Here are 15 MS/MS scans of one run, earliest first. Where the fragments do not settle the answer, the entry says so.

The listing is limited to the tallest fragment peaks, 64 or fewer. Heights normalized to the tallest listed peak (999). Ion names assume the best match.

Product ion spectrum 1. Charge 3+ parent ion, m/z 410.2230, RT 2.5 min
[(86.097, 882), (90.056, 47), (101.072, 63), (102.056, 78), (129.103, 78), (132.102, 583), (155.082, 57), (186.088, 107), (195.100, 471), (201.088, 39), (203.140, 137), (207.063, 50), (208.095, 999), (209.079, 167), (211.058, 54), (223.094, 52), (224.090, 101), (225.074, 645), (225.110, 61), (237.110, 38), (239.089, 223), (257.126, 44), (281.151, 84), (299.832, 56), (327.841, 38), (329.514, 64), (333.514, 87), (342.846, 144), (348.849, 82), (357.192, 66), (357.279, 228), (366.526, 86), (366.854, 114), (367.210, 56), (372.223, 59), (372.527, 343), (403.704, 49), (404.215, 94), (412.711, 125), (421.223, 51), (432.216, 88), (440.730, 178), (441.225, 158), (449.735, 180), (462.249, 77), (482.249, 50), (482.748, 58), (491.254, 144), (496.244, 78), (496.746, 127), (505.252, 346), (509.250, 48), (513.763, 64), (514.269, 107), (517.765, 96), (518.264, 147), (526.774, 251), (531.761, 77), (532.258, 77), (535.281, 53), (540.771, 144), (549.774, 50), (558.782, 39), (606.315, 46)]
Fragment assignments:
132.102,y1 +L
203.140,y2 +A
367.210,y10+++
201.088,b2 +EA
357.192,b3 +R
421.223,b7++
449.735,b8++ +G
513.763,b9++ +Q
412.711,b7-NH3++
440.730,b8-H2O++
441.225,b8-NH3++
505.252,b9-NH3++
540.771,b10-NH3++
102.056,a1
404.215,precursor-H2O+++
257.126,internal-GQA
86.097,immonium L/I
101.072,immonium Q
Ranked matches:
1. EARGRRDGQAL - probable

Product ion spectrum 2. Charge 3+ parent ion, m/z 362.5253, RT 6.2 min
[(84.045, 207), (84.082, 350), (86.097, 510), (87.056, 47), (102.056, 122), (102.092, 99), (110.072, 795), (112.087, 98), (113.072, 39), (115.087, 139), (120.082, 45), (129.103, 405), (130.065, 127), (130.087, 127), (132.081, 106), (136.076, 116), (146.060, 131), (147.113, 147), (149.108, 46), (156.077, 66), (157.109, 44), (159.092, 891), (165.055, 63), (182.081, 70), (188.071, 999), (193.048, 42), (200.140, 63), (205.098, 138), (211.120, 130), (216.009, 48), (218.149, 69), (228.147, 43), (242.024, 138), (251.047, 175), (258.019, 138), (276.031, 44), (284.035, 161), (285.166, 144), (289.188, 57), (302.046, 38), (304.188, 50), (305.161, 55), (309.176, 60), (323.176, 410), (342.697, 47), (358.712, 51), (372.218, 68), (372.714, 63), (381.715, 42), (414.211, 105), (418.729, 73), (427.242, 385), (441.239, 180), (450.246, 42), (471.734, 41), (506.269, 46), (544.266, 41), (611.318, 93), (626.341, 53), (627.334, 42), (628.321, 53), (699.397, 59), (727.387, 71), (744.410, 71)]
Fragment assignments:
205.098,y1 +W
228.147,b2 +AR
323.176,b6++
744.410,b7 +V
372.714,b7++
441.239,b8++ +H
211.120,b2-NH3
627.334,b6-H2O
628.321,b6-NH3
727.387,b7-NH3
110.072,immonium H
112.087,immonium R-NH3
159.092,immonium W
Ranked matches:
1. ARSSSRVHW - likely

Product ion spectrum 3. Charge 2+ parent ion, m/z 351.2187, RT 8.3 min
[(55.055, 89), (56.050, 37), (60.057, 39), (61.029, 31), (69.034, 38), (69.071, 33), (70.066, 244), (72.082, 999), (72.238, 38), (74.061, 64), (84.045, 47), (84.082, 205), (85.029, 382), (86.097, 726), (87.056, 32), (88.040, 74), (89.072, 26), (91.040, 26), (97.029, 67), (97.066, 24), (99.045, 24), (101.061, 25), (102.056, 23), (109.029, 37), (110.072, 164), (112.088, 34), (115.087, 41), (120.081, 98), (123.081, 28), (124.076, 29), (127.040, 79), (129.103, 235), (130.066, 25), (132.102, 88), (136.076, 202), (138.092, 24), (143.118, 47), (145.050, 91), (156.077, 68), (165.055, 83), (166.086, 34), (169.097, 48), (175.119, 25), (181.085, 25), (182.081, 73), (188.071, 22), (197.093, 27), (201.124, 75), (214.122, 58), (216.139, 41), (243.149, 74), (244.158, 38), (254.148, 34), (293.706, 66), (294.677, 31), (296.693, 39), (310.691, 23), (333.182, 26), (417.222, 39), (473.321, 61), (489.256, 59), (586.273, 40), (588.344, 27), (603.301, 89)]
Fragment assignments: nothing assigned
Ranked matches: unassigned

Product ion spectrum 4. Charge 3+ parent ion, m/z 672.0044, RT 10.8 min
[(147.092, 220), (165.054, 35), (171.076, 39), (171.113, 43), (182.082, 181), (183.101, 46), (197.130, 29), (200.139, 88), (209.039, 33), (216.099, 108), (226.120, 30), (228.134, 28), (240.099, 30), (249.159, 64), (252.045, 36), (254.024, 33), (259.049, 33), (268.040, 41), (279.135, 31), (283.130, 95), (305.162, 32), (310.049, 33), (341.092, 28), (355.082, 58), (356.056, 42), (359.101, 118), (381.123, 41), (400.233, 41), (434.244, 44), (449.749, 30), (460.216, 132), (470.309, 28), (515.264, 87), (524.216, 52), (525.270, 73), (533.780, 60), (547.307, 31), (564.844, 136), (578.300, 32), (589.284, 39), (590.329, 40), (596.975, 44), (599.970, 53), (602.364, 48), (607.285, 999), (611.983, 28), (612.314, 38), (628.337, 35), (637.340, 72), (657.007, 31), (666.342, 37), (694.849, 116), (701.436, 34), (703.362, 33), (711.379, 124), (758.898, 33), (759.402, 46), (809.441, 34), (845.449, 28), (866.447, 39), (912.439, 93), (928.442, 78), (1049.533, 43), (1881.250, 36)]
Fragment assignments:
182.082,y1 +Y
283.130,y2 +T
400.233,b4
711.379,b7 +PVD
434.244,b8++ +R
637.340,b11++ +YKD
694.849,b12++ +D
758.898,b13++ +K
866.447,b15++ +TN
226.120,b3-H2O
628.337,b11-H2O++
759.402,b13++ isotope
Ranked matches:
1. SGVRPVDRYKDDKTNTY - confident

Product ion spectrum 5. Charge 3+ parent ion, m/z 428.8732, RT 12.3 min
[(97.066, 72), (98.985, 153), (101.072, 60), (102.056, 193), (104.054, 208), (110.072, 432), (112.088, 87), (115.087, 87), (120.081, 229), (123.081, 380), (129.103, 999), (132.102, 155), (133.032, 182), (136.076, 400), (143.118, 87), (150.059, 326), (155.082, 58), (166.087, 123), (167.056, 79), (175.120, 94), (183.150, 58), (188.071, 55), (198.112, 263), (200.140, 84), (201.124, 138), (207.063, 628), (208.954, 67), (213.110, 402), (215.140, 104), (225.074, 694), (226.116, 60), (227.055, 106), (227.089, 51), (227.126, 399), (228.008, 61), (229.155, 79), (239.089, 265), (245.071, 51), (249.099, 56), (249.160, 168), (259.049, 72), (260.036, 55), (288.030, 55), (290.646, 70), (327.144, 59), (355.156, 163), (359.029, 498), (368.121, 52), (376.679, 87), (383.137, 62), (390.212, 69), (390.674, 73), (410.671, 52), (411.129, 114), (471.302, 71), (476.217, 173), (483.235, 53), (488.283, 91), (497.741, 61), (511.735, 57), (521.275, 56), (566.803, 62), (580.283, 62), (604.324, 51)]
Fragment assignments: nothing assigned
Ranked matches: no peptide assigned

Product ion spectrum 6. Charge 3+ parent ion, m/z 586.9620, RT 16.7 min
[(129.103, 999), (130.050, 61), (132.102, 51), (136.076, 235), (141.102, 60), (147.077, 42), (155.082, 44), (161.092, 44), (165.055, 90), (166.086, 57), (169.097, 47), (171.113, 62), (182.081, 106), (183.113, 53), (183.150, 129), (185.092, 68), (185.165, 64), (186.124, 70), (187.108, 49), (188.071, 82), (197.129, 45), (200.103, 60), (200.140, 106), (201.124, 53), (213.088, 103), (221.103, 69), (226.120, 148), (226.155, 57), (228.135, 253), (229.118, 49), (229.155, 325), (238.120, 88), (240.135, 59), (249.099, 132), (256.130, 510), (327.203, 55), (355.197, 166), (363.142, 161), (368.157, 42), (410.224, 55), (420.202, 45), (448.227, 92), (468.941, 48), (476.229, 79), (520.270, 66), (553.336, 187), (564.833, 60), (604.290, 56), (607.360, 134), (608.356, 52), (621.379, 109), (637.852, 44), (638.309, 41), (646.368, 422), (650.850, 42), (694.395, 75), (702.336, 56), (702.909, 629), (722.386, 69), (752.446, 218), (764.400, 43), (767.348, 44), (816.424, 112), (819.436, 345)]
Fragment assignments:
166.086,y1 +F
607.360,y5
722.386,y6 +D
819.436,y7 +P
410.224,y7++
702.336,b6
420.202,b7++ +H
520.270,y9-H2O++
Ranked matches:
1. KVEDTEHTPDSVRVF - probable

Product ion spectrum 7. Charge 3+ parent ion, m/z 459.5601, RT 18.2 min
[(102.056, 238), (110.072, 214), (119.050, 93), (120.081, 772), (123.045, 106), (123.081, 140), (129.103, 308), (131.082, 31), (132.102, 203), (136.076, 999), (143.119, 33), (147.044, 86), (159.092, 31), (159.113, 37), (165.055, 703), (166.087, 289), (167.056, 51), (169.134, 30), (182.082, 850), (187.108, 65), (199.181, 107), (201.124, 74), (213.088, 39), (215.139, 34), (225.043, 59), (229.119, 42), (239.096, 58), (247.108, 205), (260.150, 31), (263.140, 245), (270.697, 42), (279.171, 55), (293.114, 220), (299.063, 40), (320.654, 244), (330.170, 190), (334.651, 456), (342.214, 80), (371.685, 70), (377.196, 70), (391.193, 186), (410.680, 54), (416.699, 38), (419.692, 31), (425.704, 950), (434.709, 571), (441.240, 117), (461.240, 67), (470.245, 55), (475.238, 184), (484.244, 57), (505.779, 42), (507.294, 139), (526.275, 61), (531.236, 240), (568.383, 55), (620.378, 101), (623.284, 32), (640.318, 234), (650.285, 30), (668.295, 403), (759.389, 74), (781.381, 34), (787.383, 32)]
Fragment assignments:
182.082,y1 +Y
531.236,b5
668.295,b6 +H
334.651,b6++
781.381,b7 +I
391.193,b7++
434.709,b8++ +S
484.244,b9++ +V
293.114,y2-H2O
650.285,b6-H2O
425.704,b8-H2O++
475.238,b9-H2O++
159.113,internal-SV-CO
187.108,internal-SV
201.124,internal-IS
229.119,internal-VE
102.056,immonium E
110.072,immonium H
136.076,immonium Y
Ranked matches:
1. MRGADHISVVEY - confident

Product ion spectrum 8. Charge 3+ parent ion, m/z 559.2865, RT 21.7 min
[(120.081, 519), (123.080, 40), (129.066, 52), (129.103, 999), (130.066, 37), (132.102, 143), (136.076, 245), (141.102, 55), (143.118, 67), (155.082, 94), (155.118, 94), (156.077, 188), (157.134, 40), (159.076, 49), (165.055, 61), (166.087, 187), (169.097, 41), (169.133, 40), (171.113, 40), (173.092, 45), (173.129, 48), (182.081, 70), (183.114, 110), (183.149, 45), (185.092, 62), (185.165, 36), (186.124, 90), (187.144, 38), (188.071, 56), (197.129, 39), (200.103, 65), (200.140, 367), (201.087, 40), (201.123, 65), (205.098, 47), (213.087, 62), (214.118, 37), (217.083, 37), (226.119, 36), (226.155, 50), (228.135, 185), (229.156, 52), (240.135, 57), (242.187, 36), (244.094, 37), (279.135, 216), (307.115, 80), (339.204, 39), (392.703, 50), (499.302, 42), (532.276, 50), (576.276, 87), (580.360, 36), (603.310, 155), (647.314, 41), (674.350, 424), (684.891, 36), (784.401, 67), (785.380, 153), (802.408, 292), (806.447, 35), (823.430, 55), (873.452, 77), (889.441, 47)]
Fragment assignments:
132.102,y1 +L
532.276,y4 +RDE
603.310,y5 +A
802.408,y7 +QA
873.452,y8 +A
228.135,b2 +NL
784.401,y7-H2O
392.703,y7-H2O++
339.204,b3-NH3
200.140,a2
120.081,immonium F
Ranked matches:
1. NLKFGNEAQAARDEL - confident

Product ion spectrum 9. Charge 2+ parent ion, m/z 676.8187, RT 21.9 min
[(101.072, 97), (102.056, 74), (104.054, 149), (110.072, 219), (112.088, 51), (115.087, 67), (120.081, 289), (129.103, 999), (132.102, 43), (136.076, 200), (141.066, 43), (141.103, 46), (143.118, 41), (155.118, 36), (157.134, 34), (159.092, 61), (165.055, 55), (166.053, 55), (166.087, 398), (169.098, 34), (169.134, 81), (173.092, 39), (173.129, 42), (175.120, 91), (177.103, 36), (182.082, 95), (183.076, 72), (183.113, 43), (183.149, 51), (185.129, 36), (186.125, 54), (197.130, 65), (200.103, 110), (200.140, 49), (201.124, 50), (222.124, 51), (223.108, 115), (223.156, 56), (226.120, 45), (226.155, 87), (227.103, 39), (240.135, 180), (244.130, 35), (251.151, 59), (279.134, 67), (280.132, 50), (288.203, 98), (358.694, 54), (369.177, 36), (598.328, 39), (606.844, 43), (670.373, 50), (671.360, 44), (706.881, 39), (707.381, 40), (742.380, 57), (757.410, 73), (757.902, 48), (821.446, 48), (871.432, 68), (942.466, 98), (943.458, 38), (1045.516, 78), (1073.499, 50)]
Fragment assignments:
166.087,y1 +F
223.108,y2 +G
280.132,y3 +G
200.103,b2 +AQ
742.380,b7
871.432,b8 +E
942.466,b9 +A
1073.499,b10 +M
183.076,b2-NH3
1045.516,a10
101.072,immonium Q
102.056,immonium E
104.054,immonium M
112.088,immonium R-NH3
120.081,immonium F
Ranked matches:
1. AQLGRTDEAMGGF - confident

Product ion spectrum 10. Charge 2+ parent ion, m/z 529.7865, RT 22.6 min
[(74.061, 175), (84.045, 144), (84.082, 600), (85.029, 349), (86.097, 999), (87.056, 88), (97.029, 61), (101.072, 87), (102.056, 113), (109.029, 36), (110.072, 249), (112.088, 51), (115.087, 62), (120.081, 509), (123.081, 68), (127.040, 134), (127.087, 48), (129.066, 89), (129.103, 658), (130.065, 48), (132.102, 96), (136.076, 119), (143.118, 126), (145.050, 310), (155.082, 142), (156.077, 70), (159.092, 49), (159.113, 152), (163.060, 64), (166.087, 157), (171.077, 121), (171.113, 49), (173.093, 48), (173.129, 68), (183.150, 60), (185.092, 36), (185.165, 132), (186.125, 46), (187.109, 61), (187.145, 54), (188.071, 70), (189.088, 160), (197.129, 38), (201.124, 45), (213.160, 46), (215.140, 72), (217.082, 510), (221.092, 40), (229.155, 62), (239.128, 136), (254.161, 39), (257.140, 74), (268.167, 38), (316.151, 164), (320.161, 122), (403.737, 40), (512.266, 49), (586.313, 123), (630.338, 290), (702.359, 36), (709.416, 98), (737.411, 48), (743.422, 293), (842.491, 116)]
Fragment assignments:
630.338,y5
743.422,y6 +I
842.491,y7 +V
217.082,b2 +TD
316.151,b3 +V
74.061,a1
189.088,a2
86.097,immonium L/I
112.088,immonium R-NH3
159.092,immonium W
Ranked matches:
1. TDVITPRAW - likely

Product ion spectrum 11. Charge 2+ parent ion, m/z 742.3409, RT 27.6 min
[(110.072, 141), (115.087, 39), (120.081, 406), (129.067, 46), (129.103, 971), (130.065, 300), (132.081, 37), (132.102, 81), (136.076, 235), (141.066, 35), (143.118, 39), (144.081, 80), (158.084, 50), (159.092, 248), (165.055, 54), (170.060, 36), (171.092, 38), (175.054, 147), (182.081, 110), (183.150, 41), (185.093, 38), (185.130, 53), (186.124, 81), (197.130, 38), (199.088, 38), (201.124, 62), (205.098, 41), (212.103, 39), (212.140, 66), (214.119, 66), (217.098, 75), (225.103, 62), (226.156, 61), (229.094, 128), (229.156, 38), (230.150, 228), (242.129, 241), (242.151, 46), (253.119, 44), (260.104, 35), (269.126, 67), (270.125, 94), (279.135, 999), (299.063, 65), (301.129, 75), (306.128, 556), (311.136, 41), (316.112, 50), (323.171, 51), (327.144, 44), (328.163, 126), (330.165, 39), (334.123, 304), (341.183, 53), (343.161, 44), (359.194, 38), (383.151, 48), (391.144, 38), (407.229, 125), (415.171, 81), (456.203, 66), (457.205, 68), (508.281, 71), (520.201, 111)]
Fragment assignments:
182.081,y1 +Y
279.135,y2 +P
407.229,y3 +K
508.281,y4 +T
334.123,b2 +M[Oxidation]W
520.201,b3 +W
270.125,b2-CH4SO
316.112,b2-H2O
456.203,b3-CH4SO
306.128,a2
328.163,internal-NNV
330.165,internal-VET
341.183,internal-ETK-H2O
343.161,internal-NVE
359.194,internal-ETK
415.171,internal-WNN
457.205,internal-NNVE
136.076,immonium Y
159.092,immonium W
Ranked matches:
1. M[Oxidation]WWNNVETKPY - likely

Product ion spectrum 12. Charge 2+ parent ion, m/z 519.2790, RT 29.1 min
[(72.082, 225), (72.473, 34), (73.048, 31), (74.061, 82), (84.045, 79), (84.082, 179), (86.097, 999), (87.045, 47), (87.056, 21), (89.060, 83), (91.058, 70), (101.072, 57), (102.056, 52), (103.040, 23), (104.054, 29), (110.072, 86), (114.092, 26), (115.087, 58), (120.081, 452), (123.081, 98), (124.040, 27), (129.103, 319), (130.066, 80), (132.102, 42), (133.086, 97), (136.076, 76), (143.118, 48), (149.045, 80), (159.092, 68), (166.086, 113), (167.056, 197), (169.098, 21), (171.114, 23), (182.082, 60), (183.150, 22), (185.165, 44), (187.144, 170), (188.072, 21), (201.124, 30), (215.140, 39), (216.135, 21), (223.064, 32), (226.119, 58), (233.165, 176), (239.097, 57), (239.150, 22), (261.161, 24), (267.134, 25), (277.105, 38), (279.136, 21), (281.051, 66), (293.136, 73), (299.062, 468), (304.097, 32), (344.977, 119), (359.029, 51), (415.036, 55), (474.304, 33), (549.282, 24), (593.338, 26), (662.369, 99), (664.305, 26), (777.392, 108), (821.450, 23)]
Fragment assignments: nothing assigned
Ranked matches: not identified

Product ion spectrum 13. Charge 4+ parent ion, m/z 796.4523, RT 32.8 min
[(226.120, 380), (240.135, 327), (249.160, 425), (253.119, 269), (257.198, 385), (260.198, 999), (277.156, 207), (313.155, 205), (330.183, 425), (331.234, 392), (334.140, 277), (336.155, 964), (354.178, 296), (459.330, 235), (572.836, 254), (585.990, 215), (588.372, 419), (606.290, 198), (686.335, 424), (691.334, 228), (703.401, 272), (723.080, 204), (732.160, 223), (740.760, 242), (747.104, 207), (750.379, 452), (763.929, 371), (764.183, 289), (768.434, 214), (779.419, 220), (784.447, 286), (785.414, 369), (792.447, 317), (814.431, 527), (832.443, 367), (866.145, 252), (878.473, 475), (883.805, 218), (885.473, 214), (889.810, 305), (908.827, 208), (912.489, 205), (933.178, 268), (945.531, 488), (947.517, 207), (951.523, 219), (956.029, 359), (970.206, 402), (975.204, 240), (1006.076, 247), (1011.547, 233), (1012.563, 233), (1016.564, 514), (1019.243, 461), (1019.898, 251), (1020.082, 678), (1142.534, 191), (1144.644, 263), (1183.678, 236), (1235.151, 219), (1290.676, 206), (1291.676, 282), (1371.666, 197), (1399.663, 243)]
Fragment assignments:
260.198,y2 +KL
331.234,y3 +A
459.330,y4 +K
588.372,y5 +E
703.401,y6 +D
832.443,y7 +E
945.531,y8 +L
1016.564,y9 +A
572.836,y10++ +K
257.198,b2 +KK
878.473,b16++
585.990,b16+++
1020.082,b19++ +ALV
723.080,b20+++ +K
908.827,b25+++
951.523,b26+++ +K
975.204,b27+++ +A
814.431,y7-H2O
912.489,b9-H2O
Ranked matches:
1. KKSSAGELERAKRQADALVKALEDEKAKL - probable

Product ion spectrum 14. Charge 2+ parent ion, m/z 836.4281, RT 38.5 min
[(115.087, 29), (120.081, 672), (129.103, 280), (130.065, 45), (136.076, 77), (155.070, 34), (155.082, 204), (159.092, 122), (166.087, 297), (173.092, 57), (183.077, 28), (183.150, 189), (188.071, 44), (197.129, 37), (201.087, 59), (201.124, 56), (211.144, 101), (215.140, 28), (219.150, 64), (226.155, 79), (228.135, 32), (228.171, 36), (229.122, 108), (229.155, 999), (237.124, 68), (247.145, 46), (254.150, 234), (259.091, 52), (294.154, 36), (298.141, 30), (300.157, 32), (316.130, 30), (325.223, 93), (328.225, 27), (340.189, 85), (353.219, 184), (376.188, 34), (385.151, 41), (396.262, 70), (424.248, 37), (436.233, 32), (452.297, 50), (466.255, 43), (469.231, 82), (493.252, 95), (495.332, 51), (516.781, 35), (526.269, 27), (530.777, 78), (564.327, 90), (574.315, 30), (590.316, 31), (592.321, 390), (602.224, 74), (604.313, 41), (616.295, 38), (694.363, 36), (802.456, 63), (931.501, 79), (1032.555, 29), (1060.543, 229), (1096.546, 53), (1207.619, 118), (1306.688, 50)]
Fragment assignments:
166.087,y1 +F
237.124,y2 +A
436.233,b4
493.252,b5 +G
592.321,b6 +V
802.456,b8 +PL
931.501,b9 +E
466.255,b9++
1060.543,b10 +E
530.777,b10++
1207.619,b11 +F
604.313,b11++
1306.688,b12 +V
574.315,b6-H2O
564.327,a6
1032.555,a10
254.150,internal-GVP
300.157,internal-VEA
340.189,internal-PLE
376.188,internal-EFV
469.231,internal-PLEE
616.295,internal-PLEEF
120.081,immonium F
Ranked matches:
1. GLQHGVPLEEFVEAF - confident

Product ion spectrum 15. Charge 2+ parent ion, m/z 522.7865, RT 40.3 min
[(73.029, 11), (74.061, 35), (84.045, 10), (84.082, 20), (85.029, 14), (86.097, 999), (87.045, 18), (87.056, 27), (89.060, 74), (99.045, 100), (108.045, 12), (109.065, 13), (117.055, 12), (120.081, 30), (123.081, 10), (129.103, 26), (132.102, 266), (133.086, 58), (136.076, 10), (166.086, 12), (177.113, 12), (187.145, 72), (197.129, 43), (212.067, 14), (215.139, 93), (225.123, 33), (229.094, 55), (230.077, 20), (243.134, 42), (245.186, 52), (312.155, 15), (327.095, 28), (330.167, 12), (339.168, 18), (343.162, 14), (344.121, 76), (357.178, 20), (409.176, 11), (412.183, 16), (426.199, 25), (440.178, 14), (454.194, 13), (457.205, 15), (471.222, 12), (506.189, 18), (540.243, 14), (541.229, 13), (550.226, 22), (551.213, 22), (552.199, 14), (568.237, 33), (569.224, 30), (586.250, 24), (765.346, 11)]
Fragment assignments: nothing assigned
Ranked matches: unidentified

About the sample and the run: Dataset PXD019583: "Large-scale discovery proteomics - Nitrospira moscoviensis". The sample was sourced from Nitrospira moscoviensis. Peptides were produced with chymotrypsin as the protease. Spectra were acquired on Q Exactive.